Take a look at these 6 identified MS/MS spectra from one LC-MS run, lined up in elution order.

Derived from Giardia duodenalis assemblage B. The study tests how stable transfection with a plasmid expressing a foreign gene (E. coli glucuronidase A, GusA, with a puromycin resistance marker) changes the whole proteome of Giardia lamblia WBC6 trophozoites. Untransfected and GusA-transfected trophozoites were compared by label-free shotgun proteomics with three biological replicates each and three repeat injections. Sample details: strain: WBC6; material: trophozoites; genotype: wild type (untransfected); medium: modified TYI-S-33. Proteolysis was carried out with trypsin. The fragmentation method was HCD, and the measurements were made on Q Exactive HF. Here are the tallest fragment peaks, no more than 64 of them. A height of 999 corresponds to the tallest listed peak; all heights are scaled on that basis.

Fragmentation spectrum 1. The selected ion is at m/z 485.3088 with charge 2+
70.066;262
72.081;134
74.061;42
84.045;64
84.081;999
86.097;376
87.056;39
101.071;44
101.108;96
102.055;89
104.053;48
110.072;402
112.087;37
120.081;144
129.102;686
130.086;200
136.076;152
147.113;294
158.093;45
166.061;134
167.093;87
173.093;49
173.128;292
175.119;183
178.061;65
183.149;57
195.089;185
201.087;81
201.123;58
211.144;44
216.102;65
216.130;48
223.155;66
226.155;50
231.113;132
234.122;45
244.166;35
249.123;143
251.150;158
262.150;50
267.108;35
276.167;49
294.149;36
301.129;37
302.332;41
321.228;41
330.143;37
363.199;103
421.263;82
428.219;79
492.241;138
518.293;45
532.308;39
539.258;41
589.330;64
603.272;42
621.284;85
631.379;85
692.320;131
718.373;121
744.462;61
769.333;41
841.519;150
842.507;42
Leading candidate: KPLVQSAVK (0.99)
Assigned peaks: 147.11: y1, 532.31: y5, 631.38: y6, 744.46: y7, 841.52: y8, 421.26: y8^2, 226.16: b2, 129.10: y1-18, 130.09: y1-17, 321.23: b3-18, 211.14: b4-17^2, 101.11: a1, 70.07: imm(P), 72.08: imm(V), 84.05: imm(Q-17), 84.08: imm(K-17), 86.10: imm(L/I), 101.07: imm(Q)

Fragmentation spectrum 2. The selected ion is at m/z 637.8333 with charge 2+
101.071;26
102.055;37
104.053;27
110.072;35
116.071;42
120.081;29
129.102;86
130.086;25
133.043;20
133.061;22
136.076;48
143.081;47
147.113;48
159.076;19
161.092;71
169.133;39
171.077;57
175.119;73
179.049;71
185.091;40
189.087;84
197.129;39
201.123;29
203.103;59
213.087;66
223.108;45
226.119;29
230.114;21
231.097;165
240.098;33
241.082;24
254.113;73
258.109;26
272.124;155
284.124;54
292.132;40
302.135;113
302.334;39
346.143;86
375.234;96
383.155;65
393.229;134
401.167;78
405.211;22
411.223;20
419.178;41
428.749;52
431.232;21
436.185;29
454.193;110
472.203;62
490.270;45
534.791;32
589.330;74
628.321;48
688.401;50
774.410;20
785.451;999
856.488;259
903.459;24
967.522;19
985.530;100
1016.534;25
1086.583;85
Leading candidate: STTEAPVVDVTR (0.99)
Assigned peaks: 175.12: y1, 375.23: y3, 589.33: y5, 688.40: y6, 785.45: y7, 393.23: y7^2, 856.49: y8, 428.75: y8^2, 985.53: y9, 1086.58: y10, 189.09: b2, 419.18: b4, 967.52: y9-18, 534.79: y10-18^2, 171.08: b2-18, 272.12: b3-18, 401.17: b4-18, 472.20: b5-18, 161.09: a2, 169.13: int. PV-28, 185.09: int. TT-18, 197.13: int. PV, 201.12: int. VT, 203.10: int. TT, 213.09: int. TE-18, 231.10: int. TE, 284.12: int. TEA-18, 302.14: int. TEA, 411.22: int. PVVD, 102.06: imm(E)

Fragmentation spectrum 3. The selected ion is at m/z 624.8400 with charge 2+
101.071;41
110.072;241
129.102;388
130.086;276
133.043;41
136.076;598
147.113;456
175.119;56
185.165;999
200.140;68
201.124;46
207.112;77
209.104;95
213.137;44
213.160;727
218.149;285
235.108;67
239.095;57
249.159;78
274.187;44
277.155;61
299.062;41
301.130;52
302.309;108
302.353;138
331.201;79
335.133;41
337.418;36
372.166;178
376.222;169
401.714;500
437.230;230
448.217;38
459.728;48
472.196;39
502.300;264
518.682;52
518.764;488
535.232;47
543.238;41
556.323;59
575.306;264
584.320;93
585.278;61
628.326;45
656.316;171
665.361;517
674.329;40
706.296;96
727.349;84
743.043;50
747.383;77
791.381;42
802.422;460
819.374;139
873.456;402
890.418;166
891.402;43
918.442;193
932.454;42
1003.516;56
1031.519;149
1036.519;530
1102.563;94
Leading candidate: VLYAHYGNLAK (0.99)
Assigned peaks: 147.11: y1, 218.15: y2, 502.30: y5, 665.36: y6, 802.42: y7, 401.71: y7^2, 873.46: y8, 437.23: y8^2, 1036.52: y9, 518.76: y9^2, 575.31: y10^2, 213.16: b2, 376.22: b3, 584.32: b5, 747.38: b6, 918.44: b8, 459.73: b8^2, 1031.52: b9, 1102.56: b10, 129.10: y1-18, 130.09: y1-17, 200.14: y2-18, 201.12: y2-17, 185.17: a2, 556.32: a5, 207.11: int. YA-28, 209.10: int. AH, 235.11: int. YA, 249.16: int. LY-28, 277.16: int. LY, 301.13: int. HY, 335.13: int. YGN, 372.17: int. YAH, 448.22: int. YGNL, 472.20: int. HYGN, 535.23: int. YAHY, 110.07: imm(H), 136.08: imm(Y)

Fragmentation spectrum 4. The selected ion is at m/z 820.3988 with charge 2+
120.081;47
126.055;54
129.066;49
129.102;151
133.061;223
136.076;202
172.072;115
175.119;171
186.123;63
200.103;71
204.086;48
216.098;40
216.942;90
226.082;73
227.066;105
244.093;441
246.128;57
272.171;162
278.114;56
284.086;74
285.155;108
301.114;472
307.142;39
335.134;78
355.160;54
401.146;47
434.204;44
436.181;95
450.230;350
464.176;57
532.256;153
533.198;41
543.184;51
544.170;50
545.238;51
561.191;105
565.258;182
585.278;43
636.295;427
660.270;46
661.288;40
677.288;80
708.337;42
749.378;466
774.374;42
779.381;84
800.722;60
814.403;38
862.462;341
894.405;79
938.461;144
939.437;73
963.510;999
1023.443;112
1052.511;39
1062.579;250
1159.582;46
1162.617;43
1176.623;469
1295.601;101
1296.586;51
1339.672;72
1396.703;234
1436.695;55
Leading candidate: DQGYNVTLLADSTSR (0.99)
Assigned peaks: 175.12: y1, 450.23: y4, 565.26: y5, 636.30: y6, 749.38: y7, 862.46: y8, 963.51: y9, 1062.58: y10, 1176.62: y11, 1339.67: y12, 1396.70: y13, 244.09: b2, 301.11: b3, 464.18: b4, 677.29: b6, 226.08: b2-18, 227.07: b2-17, 284.09: b3-17, 561.19: b5-17, 216.10: a2, 436.18: a4, 278.11: int. YN, 335.13: int. GYN, 434.20: int. GYNV, 136.08: imm(Y)

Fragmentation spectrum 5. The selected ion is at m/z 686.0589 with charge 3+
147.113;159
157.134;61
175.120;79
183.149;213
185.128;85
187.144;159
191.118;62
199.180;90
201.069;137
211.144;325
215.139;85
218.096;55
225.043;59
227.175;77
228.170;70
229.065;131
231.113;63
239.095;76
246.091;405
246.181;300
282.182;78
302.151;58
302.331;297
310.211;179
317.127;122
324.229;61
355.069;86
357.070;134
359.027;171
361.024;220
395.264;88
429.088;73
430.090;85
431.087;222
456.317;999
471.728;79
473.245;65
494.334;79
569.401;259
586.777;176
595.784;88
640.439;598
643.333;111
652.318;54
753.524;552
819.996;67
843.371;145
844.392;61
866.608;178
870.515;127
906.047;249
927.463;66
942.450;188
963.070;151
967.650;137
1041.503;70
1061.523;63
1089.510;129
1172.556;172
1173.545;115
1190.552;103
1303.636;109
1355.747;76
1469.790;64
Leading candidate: MNATGRPDVFTLLALPIVK (0.99)
Assigned peaks: 147.11: y1, 246.18: y2, 456.32: y4, 569.40: y5, 640.44: y6, 753.52: y7, 866.61: y8, 967.65: y9, 820.00: y15^2, 870.52: y16^2, 906.05: y17^2, 963.07: y18^2, 246.09: b2, 317.13: b3, 843.37: b8, 942.45: b9, 471.73: b9^2, 1089.51: b10, 1190.55: b11, 595.78: b11^2, 1303.64: b12, 652.32: b12^2, 228.17: y2-18, 229.07: b2-17, 1172.56: b11-18, 1173.55: b11-17, 586.78: b11-18^2, 643.33: b12-18^2, 218.10: a2, 1061.52: a10, 157.13: int. LA-28, 183.15: int. LP-28, 185.13: int. LA, 187.14: int. TL-28, 199.18: int. LL-28, 211.14: int. LP, 215.14: int. TL, 227.18: int. LL, 282.18: int. ALP, 310.21: int. PIV, 324.23: int. LPI, 395.26: int. LALP

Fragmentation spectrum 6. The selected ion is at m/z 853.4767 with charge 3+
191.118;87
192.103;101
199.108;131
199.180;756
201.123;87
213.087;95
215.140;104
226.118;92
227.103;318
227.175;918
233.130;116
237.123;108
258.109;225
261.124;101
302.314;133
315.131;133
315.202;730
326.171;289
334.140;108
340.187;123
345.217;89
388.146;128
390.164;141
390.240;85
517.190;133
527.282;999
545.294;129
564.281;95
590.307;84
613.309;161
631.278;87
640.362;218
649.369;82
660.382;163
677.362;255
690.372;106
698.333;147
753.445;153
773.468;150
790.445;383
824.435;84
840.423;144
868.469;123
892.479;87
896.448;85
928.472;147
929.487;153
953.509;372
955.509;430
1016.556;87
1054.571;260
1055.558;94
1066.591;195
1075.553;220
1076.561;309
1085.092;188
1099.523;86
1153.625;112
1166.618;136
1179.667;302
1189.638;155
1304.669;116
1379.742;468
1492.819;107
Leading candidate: ILYPLESHLLPEVVSDLIPDPAK (0.99)
Assigned peaks: 315.20: y3, 527.28: y5, 640.36: y6, 753.45: y7, 868.47: y8, 955.51: y9, 1054.57: y10, 1153.63: y11, 1379.74: y13, 690.37: y13^2, 1492.82: y14, 1085.09: y20^2, 1166.62: y21^2, 227.18: b2, 390.24: b3, 953.51: b8, 1066.59: b9, 1179.67: b10, 1016.56: b18^2, 201.12: y2-17, 1076.56: y20-17^2, 199.18: a2, 199.11: int. PE-28, 213.09: int. PD, 227.10: int. PE, 233.13: int. YP-28, 261.12: int. YP, 326.17: int. PEV, 340.19: int. PLE, 677.36: int. PLESHL